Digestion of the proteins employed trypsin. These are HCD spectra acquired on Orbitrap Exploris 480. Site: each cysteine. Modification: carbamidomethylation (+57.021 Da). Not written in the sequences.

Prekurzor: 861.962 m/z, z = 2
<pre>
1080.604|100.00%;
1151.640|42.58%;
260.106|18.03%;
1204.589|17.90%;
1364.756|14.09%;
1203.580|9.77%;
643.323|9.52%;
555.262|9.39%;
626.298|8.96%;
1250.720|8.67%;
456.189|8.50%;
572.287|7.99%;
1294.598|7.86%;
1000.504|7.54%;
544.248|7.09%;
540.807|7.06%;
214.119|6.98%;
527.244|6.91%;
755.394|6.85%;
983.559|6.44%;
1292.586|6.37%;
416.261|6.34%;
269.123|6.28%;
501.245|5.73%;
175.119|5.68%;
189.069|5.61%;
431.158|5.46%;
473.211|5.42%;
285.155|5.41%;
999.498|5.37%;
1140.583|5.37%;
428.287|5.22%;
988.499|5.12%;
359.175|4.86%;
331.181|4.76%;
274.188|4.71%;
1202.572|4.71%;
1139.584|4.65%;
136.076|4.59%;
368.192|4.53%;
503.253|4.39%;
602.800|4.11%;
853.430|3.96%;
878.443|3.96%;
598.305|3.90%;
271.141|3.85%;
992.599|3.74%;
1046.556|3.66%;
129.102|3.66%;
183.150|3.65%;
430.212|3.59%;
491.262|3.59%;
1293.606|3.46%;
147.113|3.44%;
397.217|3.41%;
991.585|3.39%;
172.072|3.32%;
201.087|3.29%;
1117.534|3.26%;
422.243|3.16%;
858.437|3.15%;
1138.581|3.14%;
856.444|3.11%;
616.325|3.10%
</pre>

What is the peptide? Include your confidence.
GMAVNVAPPELLDAAVR
Assignment confidence: 0.99
Other contenders: n/a

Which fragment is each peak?
175.119 = y1; 189.069 = b2; 214.119 = internal VN; 260.106 = b3; 274.188 = y2; 285.155 = internal AVN; 331.181 = a4; 359.175 = b4; 416.261 = y4; 456.189 = b5-NH3; 540.807 = y10++; 555.262 = b6-NH3; 572.287 = b6; 626.298 = b7-NH3; 643.323 = b7; 983.559 = y9; 1080.604 = y10; 1151.640 = y11; 1250.720 = y12; 1364.756 = y13